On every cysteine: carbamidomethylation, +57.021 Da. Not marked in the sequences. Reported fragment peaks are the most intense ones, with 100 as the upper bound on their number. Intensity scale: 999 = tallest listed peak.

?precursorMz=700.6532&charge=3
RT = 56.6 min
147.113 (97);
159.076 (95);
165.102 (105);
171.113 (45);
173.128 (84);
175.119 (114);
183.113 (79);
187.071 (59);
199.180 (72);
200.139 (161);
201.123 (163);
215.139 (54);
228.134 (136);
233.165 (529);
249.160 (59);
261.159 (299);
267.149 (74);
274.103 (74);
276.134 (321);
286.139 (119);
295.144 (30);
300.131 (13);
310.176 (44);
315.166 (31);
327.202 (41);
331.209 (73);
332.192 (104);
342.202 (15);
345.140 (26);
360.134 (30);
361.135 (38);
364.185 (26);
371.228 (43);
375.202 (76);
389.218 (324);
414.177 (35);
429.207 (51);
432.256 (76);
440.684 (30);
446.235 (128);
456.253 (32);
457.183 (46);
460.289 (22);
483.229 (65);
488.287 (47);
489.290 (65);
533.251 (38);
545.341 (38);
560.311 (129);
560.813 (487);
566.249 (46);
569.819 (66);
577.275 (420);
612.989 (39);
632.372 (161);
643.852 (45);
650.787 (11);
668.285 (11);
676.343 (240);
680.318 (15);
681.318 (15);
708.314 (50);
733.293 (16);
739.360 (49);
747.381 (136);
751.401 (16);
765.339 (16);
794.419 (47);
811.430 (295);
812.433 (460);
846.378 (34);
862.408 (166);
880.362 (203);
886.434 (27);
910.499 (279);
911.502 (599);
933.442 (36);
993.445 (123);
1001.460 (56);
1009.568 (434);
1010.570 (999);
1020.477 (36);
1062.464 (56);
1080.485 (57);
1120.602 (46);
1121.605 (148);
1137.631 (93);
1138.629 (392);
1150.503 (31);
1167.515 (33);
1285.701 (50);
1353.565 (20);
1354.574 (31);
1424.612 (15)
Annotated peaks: 147.113 y1 +K; 332.192 y3 +NA; 446.235 y4 +N; 577.275 y5 +M; 676.343 y6 +V; 747.381 y7 +A; 862.408 y8 +D; 933.442 y9 +A; 1020.477 y10 +S; 295.144 b2 +FF; 708.314 b5 +EHF; 765.339 b6 +G; 880.362 b7 +D; 440.684 b7(2+); 993.445 b8 +L; 1080.485 b9 +S; 1167.515 b10 +S; 1353.565 b12 +AD; 1424.612 b13 +A; 200.139 y2-H2O; 201.123 y2-NH3; 315.166 y3-NH3; 429.207 y4-NH3; 1062.464 b9-H2O; 668.285 b12-H2O(2+); 267.149 a2; 680.318 a5; 274.103 int(SAD); 286.139 int(GDL); 300.131 int(NNA); 345.140 int(SADA); 360.134 int(MNN); 361.135 int(SSAD); 414.177 int(FEH); 457.183 int(HFGD); 1354.574 b12 13C
ID: FFEHFGDLSSADAVMNNAK
Probability correct: 0.99
Modified residues: none; Calculated mass: 2098.9418 Da; Error: -1.9 ppm; Backbone bonds with an ion: 14 of 18; Measured neutral mass: 2098.938 Da

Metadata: The biological source of the sample is Capra hircus. Conditions of this sample: material: rumen fluid. Proteolysis was carried out with trypsin. The instrument used was Q Exactive HF.